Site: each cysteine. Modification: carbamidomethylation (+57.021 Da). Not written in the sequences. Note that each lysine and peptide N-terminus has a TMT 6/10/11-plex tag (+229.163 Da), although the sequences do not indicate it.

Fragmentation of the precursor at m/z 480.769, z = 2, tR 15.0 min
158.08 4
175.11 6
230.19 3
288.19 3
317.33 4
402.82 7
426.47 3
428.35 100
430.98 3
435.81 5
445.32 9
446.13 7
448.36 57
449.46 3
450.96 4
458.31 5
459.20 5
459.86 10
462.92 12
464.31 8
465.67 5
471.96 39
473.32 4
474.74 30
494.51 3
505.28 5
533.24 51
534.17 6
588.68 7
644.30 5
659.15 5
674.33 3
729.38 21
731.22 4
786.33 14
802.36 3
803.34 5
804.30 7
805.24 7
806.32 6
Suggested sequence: SSEPVGR
Estimated confidence: 80%
Could also be: -
Precursor neutral mass: 959.523 Da
Annotation: 175.11 is y1, 428.35 is y4, 644.30 is y6, 317.33 is b1, 533.24 is b3, 729.38 is b5, 786.33 is b6, 158.08 is y1-NH3, 505.28 is a3, 471.96 is parent-H2O(2+), 534.17 is b3 iso1

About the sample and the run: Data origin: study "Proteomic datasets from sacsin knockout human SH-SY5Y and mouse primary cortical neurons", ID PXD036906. The material is from Mus musculus. Peptides were produced with trypsin as the protease. Frag. method: CID. Fragment m/z values are accurate only to about 0.5.